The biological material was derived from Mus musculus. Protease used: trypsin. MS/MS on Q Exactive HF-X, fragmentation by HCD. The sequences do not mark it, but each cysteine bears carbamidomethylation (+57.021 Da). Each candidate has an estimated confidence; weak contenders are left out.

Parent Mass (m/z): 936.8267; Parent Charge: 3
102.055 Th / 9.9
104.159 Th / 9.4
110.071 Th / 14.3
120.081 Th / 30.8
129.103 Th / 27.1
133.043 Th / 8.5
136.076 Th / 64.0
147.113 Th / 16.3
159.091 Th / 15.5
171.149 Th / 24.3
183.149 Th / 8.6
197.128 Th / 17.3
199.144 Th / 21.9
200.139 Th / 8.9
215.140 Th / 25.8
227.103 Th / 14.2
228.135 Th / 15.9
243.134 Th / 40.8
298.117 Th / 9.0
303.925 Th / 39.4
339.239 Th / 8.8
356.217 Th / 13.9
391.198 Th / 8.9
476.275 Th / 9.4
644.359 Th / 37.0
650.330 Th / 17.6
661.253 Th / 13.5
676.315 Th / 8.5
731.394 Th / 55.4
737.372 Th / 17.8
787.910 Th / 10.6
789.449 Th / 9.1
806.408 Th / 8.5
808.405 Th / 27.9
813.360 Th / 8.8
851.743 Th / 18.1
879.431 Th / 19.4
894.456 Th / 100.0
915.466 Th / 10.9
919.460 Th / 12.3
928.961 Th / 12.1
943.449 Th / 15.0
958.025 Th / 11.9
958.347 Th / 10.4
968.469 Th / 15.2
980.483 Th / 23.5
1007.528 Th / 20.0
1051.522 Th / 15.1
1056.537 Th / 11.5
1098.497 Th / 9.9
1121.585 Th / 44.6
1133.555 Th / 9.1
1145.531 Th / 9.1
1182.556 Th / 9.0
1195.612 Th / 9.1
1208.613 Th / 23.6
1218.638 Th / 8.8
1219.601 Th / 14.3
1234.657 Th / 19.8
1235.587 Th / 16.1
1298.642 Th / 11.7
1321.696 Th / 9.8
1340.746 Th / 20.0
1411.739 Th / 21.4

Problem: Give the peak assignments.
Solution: y_1+ +K at 147.113, y_4+ +DLT at 476.275, y_6+ +PA at 644.359, y_7+ +S at 731.394, y_8+ +Y at 894.456, y_9+ +I at 1007.528, y_10+ +N at 1121.585, y_11+ +L at 1234.657, b_2+ +EI at 243.134, b_3+ +L at 356.217, b_12+ at 1411.739, b_13++ +Y at 787.910, b_16++ +LNI at 958.025, y_1-H2O+ at 129.103, a_1+ at 102.055, a_2+ at 215.140, int LN-CO at 200.139, int LN at 228.135, int PLK at 339.239, int YLN at 391.198, immonium C(cam) at 133.043, immonium Y at 136.076

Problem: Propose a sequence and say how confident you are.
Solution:
1) EILPLKISEDCLYLNIYSPADLTK: high, 99%

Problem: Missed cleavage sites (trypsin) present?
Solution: Missed sites: 1, after K6.

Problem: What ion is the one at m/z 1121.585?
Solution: For m/z 1121.585, the assignment is y_10+: the last 10 residues (NIYSPADLTK), charge 1+.

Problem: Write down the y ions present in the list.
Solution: y1, y4, y6, y7, y8, y9, y10 and y11.